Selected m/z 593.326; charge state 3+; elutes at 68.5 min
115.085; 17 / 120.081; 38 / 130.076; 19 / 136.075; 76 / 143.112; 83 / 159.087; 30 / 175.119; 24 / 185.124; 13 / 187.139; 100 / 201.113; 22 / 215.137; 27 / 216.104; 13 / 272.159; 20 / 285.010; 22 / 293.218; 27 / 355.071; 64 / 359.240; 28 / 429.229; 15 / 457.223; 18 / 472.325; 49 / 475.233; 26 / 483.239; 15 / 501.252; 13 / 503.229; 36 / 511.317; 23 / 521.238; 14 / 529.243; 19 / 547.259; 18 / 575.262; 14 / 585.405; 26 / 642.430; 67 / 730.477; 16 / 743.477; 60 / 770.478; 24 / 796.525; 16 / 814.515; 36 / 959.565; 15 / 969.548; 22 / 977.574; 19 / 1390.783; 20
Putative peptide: GLTNWSAAYATGLLLAR (confidence 50%); or GLTNWSAAYATGLLIAR (confidence 50%)
Precursor neutral mass: 1776.956 Da
Peak assignments (top candidate): 136.075 -> imm Y; 642.430 -> y6; 743.477 -> y7; 472.325 -> y4; 814.515 -> y8; 359.240 -> y3; 585.405 -> y5; 175.119 -> y1; 272.159 -> b3; 977.574 -> y9; 959.565 -> y9-H2O

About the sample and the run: The peptides come from proteins digested with trypsin.